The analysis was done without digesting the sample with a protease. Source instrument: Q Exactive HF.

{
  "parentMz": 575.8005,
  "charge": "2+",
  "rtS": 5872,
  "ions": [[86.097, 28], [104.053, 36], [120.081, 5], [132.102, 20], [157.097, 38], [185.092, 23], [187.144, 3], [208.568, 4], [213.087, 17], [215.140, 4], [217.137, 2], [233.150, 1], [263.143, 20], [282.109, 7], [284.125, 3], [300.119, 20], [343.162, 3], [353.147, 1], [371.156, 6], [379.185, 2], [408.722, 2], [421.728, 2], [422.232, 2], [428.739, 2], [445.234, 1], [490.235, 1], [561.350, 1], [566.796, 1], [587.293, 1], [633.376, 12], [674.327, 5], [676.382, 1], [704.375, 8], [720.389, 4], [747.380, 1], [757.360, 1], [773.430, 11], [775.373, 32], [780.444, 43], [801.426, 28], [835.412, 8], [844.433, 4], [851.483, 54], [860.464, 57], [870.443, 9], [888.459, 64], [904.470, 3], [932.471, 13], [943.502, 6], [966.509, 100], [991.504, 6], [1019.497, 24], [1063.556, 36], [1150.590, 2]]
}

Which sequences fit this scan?
SPDAFRTLML 99%

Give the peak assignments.
y8 = 966.509 | b8 = 888.459 | a8 = 860.464 | y7 = 851.483 | y6 = 780.444 | a2 = 157.097 | y9 = 1063.556 | imm(M) = 104.053 | b7 = 775.373 | imm(L/I) = 86.097 | b9 = 1019.497 | b2 = 185.092 | y1 = 132.102 | b3 = 300.119 | y2 = 263.143 | PD internal = 213.087 | y5 = 633.376 | b8-H2O = 870.443 | b3-H2O = 282.109 | a9 = 991.504 | b4 = 371.156 | imm(F) = 120.081 | b6 = 674.327 | TL internal = 215.140 | PDA internal = 284.125 | a4 = 343.162 | TL-CO internal = 187.144 | b7-H2O^2 = 379.185 | parent = 1150.590 | b7-H2O = 757.360 | b4-H2O = 353.147 | parent-H2O^2 = 566.796 | a7 = 747.380 | PDAFR internal = 587.293

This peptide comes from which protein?
Atrial natriuretic peptide receptor 1 (NPR1, P16066), residues 247 to 256.

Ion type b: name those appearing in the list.
b2, b3, b4, b6, b7, b8 and b9.

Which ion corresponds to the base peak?
The ion at m/z 966.509 is y8, corresponding to the last 8 residues (DAFRTLML), charge 1+.